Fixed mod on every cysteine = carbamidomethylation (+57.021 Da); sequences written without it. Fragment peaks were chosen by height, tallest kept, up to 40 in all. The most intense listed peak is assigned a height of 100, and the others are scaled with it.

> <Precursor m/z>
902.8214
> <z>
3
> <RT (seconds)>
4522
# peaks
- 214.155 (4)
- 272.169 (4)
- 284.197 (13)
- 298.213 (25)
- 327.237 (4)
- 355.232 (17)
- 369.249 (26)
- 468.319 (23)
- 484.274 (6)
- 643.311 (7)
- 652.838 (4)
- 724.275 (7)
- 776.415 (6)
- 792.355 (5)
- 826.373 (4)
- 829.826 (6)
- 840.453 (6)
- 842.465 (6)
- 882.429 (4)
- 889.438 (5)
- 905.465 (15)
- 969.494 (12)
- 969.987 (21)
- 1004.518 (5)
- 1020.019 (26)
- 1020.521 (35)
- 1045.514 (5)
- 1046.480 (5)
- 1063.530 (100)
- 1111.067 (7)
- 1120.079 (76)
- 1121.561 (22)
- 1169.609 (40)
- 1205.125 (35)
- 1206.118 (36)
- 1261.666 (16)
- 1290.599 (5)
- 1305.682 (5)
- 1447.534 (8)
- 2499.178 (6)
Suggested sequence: AIIAVLSTEEQSAGLQQPSGIGQRPR [fairly confident]
PTMs: none
Monoisotopic mass: 2705.4460 Da
Intensity explained: 72%
Bonds covered: 11 of 25
Protein's organism: Homo sapiens
Order taken from the database: A1-I2, S12-Q17, P18-R24, P25-R26
Ions assigned: 272.169: y2 | 484.274: y9²⁺ | 776.415: y15²⁺ | 840.453: y16²⁺ | 969.494: y18²⁺ | 1020.019: y19²⁺ | 1063.530: y20²⁺ | 1120.079: y21²⁺ | 1169.609: y22²⁺ | 1205.125: y23²⁺ | 1261.666: y24²⁺ | 298.213: b3 | 369.249: b4 | 468.319: b5 | 1111.067: y21-H2O²⁺ | 284.197: int(IAV) | 969.987: y18²⁺+i | 1020.521: y19²⁺+i

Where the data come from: The biological material was derived from Homo sapiens. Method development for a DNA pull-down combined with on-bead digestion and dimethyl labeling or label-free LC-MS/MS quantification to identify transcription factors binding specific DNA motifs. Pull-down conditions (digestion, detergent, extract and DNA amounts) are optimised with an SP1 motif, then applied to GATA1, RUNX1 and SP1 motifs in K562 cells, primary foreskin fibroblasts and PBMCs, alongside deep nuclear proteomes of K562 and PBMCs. The sample: method: label-free. The peptides result from digestion with trypsin. Precursor fragmentation: HCD.